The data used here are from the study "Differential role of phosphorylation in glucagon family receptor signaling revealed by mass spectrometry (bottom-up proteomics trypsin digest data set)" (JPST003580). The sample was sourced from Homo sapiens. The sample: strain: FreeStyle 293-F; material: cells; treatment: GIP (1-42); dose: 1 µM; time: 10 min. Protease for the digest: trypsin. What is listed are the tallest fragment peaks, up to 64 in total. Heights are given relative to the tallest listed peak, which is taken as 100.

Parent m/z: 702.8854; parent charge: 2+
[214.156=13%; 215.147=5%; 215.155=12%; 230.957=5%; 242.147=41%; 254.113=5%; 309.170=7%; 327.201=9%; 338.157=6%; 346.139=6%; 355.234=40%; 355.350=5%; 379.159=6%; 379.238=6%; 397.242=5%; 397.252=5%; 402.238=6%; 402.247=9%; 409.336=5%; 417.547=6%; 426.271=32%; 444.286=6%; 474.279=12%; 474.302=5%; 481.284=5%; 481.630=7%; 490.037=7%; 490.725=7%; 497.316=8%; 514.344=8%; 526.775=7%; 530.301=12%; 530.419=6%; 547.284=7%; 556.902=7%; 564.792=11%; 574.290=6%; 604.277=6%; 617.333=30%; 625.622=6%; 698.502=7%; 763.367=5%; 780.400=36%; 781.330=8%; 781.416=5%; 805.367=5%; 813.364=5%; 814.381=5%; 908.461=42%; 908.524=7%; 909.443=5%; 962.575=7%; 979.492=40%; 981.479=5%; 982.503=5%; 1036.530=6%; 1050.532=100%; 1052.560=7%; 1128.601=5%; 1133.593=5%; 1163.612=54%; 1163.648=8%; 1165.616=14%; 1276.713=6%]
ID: [Carbamidomethyl]-ALIAAQYSGAQVR
Reliability: fairly high
Molecular formula: C61H101N19O19
Calculated monoisotopic mass: 1403.7521 Da
Error: +2.9 ppm
Intensity explained: 61%
From protein: Elongation factor 1-gamma (EEF1G, P26641)
Residues: 18-30
Taxon: Homo sapiens
Observed mass: 1403.756 Da
Stretches of unproven order: G9-A10, Q11-R13
Marked peaks:
| m/z | ion |
|---|---|
| 214.156 | a2 |
| 242.147 | b2 |
| 309.170 | y6^2+ |
| 355.234 | b3 |
| 379.159 | internal QYS |
| 402.247 | y3 |
| 426.271 | b4 |
| 497.316 | b5 |
| 530.301 | y5 |
| 617.333 | y6 |
| 763.367 | y7-17 |
| 780.400 | y7 |
| 908.461 | y8 |
| 979.492 | y9 |
| 1050.532 | y10 |
| 1163.612 | y11 |
| 1276.713 | y12 |